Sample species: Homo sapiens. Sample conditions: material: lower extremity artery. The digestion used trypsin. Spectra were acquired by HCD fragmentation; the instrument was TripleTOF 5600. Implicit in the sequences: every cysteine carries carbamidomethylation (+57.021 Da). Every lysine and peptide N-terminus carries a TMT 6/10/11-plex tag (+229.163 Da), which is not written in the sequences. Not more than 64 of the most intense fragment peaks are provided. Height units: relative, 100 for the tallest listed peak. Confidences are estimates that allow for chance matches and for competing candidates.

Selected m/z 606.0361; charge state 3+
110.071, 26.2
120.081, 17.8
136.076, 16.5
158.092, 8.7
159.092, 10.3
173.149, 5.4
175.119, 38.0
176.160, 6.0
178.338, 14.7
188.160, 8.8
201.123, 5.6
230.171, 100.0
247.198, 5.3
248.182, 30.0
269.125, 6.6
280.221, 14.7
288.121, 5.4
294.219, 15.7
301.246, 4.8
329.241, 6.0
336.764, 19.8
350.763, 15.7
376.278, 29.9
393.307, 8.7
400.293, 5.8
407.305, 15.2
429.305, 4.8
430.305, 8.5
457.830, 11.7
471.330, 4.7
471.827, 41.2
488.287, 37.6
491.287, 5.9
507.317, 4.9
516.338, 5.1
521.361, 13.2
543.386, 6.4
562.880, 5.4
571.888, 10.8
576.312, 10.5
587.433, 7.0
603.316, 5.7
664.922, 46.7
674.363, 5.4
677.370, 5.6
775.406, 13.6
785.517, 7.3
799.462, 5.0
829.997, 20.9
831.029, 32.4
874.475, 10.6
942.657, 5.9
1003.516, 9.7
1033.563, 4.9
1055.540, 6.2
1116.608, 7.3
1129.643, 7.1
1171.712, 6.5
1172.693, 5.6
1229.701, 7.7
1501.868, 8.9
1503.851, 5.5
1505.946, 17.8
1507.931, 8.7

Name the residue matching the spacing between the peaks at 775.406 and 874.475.
The observed gap, 99.069, agrees with the residue mass of valine (V), 99.068.

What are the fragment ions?
158.092,y1-NH3
175.119,y1
230.171,cleaved tag
288.121,TAD internal
294.219,b1++
350.763,b2++
407.305,b3++
471.827,b4++
488.287,y4
521.361,b5++
562.880,b6-H2O++
571.888,b6++
587.433,b1
603.316,y5
664.922,b8++
775.406,y7
874.475,y8
942.657,b4
1003.516,y9
1116.608,y10

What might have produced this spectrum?
KLLEVTADLAER, confident, 99%

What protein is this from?
Smoothelin (SMTN, P53814), residues 16 to 27.